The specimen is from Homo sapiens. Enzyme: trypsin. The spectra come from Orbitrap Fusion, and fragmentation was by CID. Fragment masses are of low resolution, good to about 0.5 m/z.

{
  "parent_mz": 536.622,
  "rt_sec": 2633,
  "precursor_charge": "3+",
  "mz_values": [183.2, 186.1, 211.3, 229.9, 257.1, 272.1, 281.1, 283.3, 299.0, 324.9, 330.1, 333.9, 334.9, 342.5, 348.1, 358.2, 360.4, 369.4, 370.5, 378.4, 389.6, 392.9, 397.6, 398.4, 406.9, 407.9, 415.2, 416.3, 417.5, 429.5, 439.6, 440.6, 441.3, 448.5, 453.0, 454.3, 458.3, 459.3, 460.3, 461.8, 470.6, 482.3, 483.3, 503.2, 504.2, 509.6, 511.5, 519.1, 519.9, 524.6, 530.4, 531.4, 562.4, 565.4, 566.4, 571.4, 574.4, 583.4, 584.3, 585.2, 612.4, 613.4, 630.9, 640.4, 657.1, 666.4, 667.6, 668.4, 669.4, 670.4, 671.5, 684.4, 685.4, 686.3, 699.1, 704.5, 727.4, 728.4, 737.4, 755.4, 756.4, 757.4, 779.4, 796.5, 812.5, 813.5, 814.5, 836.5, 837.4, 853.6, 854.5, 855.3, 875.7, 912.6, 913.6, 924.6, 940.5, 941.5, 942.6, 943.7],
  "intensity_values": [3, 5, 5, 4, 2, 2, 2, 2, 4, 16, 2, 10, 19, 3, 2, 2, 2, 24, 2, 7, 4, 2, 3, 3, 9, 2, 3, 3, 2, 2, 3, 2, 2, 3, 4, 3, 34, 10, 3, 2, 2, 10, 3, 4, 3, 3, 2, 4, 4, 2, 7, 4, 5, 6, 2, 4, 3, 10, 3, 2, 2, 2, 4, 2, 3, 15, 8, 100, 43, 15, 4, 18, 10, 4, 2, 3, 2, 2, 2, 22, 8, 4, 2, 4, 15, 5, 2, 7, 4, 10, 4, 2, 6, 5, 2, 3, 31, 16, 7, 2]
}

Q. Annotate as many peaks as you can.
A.
458.3,y4
571.4,y5 +L
668.4,y6 +P
334.9,y6++
796.5,y7 +Q
853.6,y8 +G
924.6,y9 +A
272.1,b2 +RD
482.3,b4 +PI
583.4,b5 +T
684.4,b6 +T
755.4,b7 +A
812.5,b8 +G
406.9,b8++
940.5,b9 +Q
565.4,b5-H2O
666.4,b6-H2O
333.9,b6-H2O++
369.4,b7-H2O++ or b3
459.3,y4 isotope
483.3,b4 isotope
584.3,b5 isotope
667.6,b6-H2O isotope
669.4,y6 isotope
685.4,b6 isotope
756.4,b7 isotope
813.5,b8 isotope
854.5,y8 isotope
941.5,b9 isotope

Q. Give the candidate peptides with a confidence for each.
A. RDPITTAGQPLPGER - 99%